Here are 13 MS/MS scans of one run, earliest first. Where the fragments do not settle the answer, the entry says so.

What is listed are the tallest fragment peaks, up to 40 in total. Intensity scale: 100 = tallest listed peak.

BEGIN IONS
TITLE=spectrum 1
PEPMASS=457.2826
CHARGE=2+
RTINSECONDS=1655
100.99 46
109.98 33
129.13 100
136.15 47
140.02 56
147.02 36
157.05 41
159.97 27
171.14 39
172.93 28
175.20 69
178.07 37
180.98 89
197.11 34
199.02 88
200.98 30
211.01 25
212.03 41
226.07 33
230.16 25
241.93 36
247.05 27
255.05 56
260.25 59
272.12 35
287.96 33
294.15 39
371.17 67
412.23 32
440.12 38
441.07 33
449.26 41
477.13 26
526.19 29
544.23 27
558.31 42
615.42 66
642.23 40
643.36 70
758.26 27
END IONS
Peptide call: RSLSVVPR
Probability: 60%
Ion assignments:
a1	129.13
y1	175.20
y3	371.17
y1-H2O	157.05
b6	642.23
y2	272.12
b2-H2O	226.07
b5-NH3	526.19

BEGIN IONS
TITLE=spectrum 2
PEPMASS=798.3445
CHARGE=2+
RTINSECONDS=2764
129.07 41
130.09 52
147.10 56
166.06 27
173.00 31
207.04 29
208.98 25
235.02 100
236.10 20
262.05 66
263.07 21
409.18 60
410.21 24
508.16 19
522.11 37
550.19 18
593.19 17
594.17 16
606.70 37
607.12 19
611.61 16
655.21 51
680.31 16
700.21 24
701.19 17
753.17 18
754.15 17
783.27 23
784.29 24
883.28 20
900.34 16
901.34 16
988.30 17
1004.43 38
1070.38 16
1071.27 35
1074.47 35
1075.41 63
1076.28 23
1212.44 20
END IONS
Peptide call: [+43.0058]-EDPHAC[+57.0215]YATVFDK
Probability: 85%
Ion assignments:
y2	262.05
y3	409.18
y1	147.10
y1-NH3	130.09
y11++	655.21
y1-H2O	129.07
b4	522.11
y10++	606.70
y9	1074.47
b1	173.00
y4	508.16
b6	753.17
b5	593.19
b9-H2O	1070.38
y6	680.31

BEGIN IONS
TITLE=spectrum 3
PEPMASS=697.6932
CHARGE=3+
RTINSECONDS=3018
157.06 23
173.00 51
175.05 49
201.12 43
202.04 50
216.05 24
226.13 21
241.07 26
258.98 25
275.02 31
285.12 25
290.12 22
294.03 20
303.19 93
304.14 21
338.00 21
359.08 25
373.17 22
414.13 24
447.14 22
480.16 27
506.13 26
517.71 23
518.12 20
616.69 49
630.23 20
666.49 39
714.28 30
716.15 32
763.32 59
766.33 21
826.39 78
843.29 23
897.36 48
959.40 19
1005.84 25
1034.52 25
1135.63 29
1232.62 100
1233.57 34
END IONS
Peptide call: [+43.0058]-EC[+57.0215]NLAEVPTHAVVVRPEK
Probability: 85%
Ion assignments:
y11	1232.62
y7	826.39
b1	173.00
y11++	616.69
y8	897.36
y12++	666.49
y11 isotope	1233.57
y10	1135.63
y2-NH3	258.98
y9	1034.52
y9++	517.71
y3	373.17
b3	447.14
y14++	766.33

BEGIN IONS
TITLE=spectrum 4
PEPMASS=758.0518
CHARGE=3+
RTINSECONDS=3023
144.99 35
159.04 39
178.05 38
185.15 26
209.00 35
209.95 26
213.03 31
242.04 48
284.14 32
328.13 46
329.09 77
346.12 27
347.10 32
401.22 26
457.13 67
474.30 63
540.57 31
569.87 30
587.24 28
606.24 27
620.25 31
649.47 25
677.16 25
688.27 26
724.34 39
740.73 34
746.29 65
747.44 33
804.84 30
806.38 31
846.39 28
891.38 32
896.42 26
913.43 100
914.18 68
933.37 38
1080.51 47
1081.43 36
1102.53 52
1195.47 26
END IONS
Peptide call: GSDSVTIFLRDPSGDHIQQAK selected as M+1
Probability: 99%
Ion assignments:
y16++	913.43
b4-H2O	329.09
y4	474.30
b3-H2O	242.04
y10	1080.51
y3-H2O	328.13
y6	724.34
y10 isotope	1081.43
b2	144.99
b4	347.10
y14++	806.38
y10++	540.57
y5	587.24
y3	346.12
b13++	688.27
y8	896.42
y11	1195.47

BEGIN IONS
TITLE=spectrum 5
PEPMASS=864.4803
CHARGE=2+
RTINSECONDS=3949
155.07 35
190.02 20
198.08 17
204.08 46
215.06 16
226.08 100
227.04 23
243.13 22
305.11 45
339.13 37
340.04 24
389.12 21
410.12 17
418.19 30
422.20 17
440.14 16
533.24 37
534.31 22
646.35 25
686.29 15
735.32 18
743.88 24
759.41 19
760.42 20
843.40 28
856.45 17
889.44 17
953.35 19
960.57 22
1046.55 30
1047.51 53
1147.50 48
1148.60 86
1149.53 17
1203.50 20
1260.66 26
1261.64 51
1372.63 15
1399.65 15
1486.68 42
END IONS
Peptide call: [+43.0058]-KAPQLTSAELIDLTGK
Probability: 90%
Ion assignments:
b2-NH3	226.08
y11	1147.50
y2	204.08
y3	305.11
y5	533.24
y4	418.19
y10	1046.55
y12	1260.66
y6	646.35
y14++	743.88
b2	243.13
y7	759.41
precursor-NH3++	856.45
a2	215.06
a4	440.14

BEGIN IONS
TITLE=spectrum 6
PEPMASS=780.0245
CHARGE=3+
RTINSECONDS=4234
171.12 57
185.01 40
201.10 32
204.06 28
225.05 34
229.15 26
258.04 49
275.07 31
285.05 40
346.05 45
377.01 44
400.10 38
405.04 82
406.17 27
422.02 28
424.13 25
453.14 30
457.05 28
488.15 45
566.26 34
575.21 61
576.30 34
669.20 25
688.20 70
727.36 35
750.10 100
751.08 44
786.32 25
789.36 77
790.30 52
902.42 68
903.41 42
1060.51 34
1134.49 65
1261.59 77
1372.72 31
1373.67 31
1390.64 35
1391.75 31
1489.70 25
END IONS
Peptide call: no reliable match

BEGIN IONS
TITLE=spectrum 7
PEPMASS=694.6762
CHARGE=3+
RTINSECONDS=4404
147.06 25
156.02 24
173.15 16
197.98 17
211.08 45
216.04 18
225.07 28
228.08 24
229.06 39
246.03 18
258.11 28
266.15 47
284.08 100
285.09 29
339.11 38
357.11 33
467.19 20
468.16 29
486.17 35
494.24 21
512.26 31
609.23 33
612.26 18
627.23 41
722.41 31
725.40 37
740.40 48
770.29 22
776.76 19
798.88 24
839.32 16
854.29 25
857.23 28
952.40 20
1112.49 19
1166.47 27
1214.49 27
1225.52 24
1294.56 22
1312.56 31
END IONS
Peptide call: [+27.9949]-LSQEFHSLEDKLDLDHK
Probability: 90%
Ion assignments:
y2	284.08
y6	740.40
y2-H2O	266.15
b2-H2O	211.08
y5	627.23
b2	229.06
b3-H2O	339.11
y12++	725.40
b4	486.17
y5-H2O	609.23
b3	357.11
y11	1312.56
y4	512.26
b4-H2O	468.16
b7	857.23
b10	1214.49
y14-H2O++	854.29
y1	147.06
y10	1225.52
y13++	798.88
b6	770.29
y4-H2O	494.24
b8-H2O	952.40
y9	1112.49
b13-H2O++	776.76
b7-H2O	839.32

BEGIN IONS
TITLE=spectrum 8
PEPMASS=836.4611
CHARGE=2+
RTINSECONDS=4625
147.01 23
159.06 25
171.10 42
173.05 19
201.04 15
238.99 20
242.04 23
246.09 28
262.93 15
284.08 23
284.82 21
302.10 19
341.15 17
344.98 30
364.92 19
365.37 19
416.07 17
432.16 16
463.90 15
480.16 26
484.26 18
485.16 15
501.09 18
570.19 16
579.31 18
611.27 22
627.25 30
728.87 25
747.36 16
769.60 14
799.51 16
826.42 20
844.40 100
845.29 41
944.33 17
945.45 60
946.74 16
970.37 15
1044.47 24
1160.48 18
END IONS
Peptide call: unidentified

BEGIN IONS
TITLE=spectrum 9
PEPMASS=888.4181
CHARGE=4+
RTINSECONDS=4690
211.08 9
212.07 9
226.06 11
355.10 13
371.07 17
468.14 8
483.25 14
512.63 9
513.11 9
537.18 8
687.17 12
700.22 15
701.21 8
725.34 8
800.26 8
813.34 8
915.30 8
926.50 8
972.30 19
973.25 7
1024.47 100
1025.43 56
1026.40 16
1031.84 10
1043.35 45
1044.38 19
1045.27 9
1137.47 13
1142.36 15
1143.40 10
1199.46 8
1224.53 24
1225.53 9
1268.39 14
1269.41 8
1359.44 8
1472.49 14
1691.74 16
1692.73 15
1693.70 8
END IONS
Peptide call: HQC[+57.0215]TC[+57.0215]IDGAVGC[+57.0215]IPLC[+57.0215]PQELSLPNLGC[+57.0215]PNLR selected as M+1
Probability: 40%
Alternatives: HQC[+57.0215]TC[+57.0215]IDGAVGC[+57.0215]IPLC[+57.0215]PQELSLPNLGC[+57.0215]PN[+0.9840]LR (40%); HQC[+57.0215]TC[+57.0215]IDGAVGC[+57.0215]IPLC[+57.0215]PQELSLPN[+0.9840]LGC[+57.0215]PNLR (5%)
The extra dalton could be deamidation or an isotope peak.
Ion assignments (best match):
b9	1043.35
b9 isotope	1044.38
b8	972.30
b10	1142.36
b13	1472.49
b5	687.17
b10 isotope	1143.40
b11	1199.46
b7	915.30
b6	800.26
b12	1359.44
b8 isotope	973.25

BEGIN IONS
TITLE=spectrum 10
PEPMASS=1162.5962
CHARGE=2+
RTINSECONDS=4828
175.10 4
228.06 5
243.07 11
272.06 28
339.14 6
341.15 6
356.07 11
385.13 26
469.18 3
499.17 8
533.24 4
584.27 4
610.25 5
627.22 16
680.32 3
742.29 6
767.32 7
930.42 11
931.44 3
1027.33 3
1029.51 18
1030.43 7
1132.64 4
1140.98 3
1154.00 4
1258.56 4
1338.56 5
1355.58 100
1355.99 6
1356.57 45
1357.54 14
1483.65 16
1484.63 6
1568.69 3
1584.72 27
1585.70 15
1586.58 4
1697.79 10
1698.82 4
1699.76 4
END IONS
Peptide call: [+43.0058]-DILNQITKPNDVYSFSLASR
Probability: 85%
Ion assignments:
y12	1355.58
b2	272.06
y14	1584.72
b3	385.13
y9	1029.51
y13	1483.65
b5	627.22
y14 isotope	1585.70
y8	930.42
y15	1697.79
b4	499.17
y9 isotope	1030.43
y7	767.32
y13 isotope	1484.63
y13++	742.29
b5-NH3	610.25
y12-NH3	1338.56
y15 isotope	1698.82
y11	1258.56
y1	175.10
y5	533.24
y8 isotope	931.44
y6	680.32

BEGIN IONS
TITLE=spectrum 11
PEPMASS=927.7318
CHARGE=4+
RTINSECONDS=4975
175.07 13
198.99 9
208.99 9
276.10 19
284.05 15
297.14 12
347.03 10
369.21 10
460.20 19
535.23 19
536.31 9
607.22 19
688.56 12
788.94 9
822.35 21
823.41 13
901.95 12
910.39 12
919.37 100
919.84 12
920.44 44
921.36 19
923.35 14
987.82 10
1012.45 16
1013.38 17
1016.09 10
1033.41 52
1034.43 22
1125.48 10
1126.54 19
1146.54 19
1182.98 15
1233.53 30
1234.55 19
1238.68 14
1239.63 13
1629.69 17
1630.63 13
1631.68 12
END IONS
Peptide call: LPM[+57.0215]IQLGFC[+57.0215]IIHAENGVKPEGLSLNPSQFLGDR
Probability: 25%
Alternatives: [+57.0215]-LPMIQLGFC[+57.0215]IIHAENGVKPEGLSLNPSQFLGDR (10%)
Positional isomers that this scan does not fully resolve.
Ion assignments (best match):
y8	919.37
y9	1033.41
y11	1233.53
y9 isotope	1034.43
y7	822.35
y10	1146.54
y5	607.22
y4	460.20
y11 isotope	1234.55
y15	1629.69
y22++	1182.98
precursor-H2O++++	923.35
y15 isotope	1630.63
y1	175.07
y7 isotope	823.41
y3	347.03
y22+++	788.94

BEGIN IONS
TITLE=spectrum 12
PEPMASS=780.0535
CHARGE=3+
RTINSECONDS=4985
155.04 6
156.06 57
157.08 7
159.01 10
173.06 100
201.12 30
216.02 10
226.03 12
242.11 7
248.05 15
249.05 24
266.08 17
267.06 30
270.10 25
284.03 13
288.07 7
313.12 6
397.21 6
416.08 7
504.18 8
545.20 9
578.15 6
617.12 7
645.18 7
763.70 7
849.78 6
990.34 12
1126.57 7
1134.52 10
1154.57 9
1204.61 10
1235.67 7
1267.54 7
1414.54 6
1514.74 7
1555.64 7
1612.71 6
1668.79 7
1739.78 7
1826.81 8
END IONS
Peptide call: SLSAGPQFC[+57.0215]ADRPFLFFIQH
Probability: 90%
Ion assignments:
a2	173.06
y1	156.06
y2-NH3	267.06
b2	201.12
b3-H2O	270.10
y2-H2O	266.08
y2	284.03
y16++	990.34
b11	1134.52
y9	1204.61
b3	288.07
b5	416.08
y3	397.21
y13++	849.78

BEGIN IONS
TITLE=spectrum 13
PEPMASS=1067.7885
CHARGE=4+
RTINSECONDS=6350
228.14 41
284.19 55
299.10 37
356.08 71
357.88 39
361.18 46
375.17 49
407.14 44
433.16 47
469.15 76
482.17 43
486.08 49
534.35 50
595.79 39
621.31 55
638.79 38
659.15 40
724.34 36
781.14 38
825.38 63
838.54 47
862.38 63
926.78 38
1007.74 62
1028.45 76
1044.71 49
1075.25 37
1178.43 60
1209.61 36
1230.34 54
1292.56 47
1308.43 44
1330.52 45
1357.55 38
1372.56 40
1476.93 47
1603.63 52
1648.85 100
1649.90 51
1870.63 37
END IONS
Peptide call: no confident match

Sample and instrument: The protein sample was treated with trypsin for digestion. Ion dissociation was performed by HCD. MS2 resolution: low (0.5 m/z tolerance).